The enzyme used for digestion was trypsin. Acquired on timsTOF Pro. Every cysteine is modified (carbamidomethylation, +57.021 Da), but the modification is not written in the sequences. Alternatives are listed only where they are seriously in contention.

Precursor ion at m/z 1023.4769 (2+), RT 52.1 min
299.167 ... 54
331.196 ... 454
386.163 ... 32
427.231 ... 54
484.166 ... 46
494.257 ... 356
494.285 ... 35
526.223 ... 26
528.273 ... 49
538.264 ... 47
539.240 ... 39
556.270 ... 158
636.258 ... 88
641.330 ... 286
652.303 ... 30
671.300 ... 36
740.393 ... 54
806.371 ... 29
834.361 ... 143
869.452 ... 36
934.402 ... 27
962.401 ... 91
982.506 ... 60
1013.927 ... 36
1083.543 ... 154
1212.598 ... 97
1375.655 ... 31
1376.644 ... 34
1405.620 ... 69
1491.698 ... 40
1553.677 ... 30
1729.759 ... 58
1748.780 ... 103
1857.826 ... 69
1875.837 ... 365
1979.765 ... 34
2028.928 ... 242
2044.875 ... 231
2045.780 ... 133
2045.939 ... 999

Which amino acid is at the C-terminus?
Lysine, written K.

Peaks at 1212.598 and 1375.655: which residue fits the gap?
The distance between the peaks is 163.057, which fits the residue mass of tyrosine (Y), 163.063.

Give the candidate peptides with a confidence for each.
GIQQEDYETNQVFYPSK (prob. 0.99)

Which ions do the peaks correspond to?
331.20,y3
494.26,y4
641.33,y5
740.39,y6
982.51,y8
1083.54,y9
1212.60,y10
1375.66,y11
1875.84,y15
299.17,b3
427.23,b4
556.27,b5
671.30,b6
834.36,b7
1405.62,b12
1729.76,y14-H2O
1857.83,y15-H2O
538.26,b5-H2O
539.24,b5-NH3
528.27,a5
806.37,a7
2045.94,parent